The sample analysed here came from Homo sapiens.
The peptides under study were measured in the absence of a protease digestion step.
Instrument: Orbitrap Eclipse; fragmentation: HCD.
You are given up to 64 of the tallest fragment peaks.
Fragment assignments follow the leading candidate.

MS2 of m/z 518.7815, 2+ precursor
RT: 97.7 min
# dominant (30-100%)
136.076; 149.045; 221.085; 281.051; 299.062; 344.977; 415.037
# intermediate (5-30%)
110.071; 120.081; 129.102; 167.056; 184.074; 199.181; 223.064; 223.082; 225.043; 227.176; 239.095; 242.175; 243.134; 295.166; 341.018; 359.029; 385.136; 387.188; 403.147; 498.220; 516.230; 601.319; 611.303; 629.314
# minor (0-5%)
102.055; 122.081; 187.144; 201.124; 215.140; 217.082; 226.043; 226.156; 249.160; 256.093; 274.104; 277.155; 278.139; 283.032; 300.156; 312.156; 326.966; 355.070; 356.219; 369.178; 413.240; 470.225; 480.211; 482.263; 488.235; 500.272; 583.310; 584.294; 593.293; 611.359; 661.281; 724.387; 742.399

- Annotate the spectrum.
    295.17 y2 +YL
  227.18 b2 +LL
  356.22 b3 +E
  413.24 b4 +G
  500.27 b5 +S
  629.31 b6 +E
  742.40 b7 +I
  277.16 y2-H2O
  482.26 b5-H2O
  611.30 b6-H2O
  724.39 b7-H2O
  199.18 a2
  601.32 a6
  256.09 internal-EGS-H2O
  274.10 internal-EGS
  300.16 internal-LEG
  387.19 internal-LEGS
  403.15 internal-EGSE
  102.06 imm(E)
  136.08 imm(Y)

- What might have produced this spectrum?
  LLEGSEIYL, 99%

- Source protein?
  Vacuolar ATPase assembly protein VMA12 (VMA12, Q8N511), residues 79 to 87.

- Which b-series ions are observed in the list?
  b2, b3, b4, b5, b6 and b7.

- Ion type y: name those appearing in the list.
  y2.